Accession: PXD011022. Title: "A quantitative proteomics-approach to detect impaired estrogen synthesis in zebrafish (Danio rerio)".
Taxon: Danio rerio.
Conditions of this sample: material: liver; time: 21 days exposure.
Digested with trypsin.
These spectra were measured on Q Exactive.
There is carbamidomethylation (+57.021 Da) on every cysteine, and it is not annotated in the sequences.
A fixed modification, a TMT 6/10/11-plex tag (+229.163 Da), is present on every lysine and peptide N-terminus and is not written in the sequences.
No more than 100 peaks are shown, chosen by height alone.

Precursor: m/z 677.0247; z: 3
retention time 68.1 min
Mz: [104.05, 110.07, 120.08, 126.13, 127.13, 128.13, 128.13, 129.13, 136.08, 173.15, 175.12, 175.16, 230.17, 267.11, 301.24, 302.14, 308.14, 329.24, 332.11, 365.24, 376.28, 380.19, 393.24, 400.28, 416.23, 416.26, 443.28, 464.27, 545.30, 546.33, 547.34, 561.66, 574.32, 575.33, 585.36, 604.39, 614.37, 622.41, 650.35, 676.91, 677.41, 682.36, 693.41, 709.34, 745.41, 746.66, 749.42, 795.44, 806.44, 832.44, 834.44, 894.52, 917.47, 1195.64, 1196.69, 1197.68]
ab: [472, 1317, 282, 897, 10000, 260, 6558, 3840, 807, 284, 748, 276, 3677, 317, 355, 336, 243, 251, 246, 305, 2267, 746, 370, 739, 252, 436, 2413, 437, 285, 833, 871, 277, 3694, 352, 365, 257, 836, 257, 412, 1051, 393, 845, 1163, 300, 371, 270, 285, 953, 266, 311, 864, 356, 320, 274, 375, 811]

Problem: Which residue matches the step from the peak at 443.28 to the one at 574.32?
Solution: The match is methionine (M): gap 131.04, residue mass 131.04.

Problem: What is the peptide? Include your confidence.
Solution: VNMPYTEAVLHEIQR (probable); or VNMPYTEAVIHEIQR (unlikely)

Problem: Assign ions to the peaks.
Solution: 127.13 tag reporter, 128.13 tag reporter, 129.13 tag reporter, 574.32 b(3), 230.17 tag ion, 443.28 b(2), 110.07 immonium H, 795.44 y(6), 126.13 tag reporter, 834.44 b(5), 682.36 y(5), 546.33 a(3), 136.08 immonium Y, 175.12 y(1), 380.19 int. LHE, 104.05 immonium M, 416.26 y(3), 894.52 y(7), 301.24 a(1), 575.33 b(3) isotope, 302.14 int. TEA, 917.47 b(6)-H2O, 267.11 int. HE, 545.30 y(4), 1195.64 y(10), 806.44 a(5), 128.13 tag reporter, 329.24 b(1)
Looks chimeric with: ADVVMSMDSEDFVK (3+), giving 376.28 y(1), 416.23 b(2), 614.37 b(4), 622.41 y(3), 745.41 b(5), 832.44 b(6)